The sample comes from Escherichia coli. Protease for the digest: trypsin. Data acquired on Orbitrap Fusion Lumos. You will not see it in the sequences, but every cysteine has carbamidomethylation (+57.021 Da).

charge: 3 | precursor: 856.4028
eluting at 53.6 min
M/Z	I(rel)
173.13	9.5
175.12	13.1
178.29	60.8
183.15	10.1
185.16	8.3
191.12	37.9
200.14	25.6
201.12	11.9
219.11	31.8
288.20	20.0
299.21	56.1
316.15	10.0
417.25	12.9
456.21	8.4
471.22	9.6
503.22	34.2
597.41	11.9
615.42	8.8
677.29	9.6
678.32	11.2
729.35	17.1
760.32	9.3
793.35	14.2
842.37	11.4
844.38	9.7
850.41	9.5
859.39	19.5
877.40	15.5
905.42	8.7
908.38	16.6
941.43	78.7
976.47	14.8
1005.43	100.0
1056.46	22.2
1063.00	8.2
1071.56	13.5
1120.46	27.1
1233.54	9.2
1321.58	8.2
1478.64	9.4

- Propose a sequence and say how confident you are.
  AFASDNATVVIGTSLDPDM[Oxidation]NDELR
Assignment confidence: very high

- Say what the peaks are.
  internal TV-CO	173.13
y1	175.12
a2	191.12
internal TV	201.12
b2	219.11
y2	288.20
internal SLD	316.15
y3	417.25
y8-CH4SO++	471.22
y8++	503.22
b7	677.29
y6-CH4SO	729.35
b8-H2O	760.32
y6	793.35
y7-CH4SO	844.38
b9-H2O	859.39
b9	877.40
y7	908.38
y8-CH4SO	941.43
b10	976.47
y8	1005.43
y9-CH4SO	1056.46
y9	1120.46
y10	1233.54
y13	1478.64

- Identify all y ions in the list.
  y1, y2, y3, y6, y7, y8, y9, y10 and y13.

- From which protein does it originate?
  Cell division protein FtsZ (ftsZ, P0A9A8), residues 284 to 307.

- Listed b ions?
  b2, b7, b9 and b10.

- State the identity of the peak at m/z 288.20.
  Ion y2 is the peak at m/z 288.20: the last 2 residues (LR), charge 1+.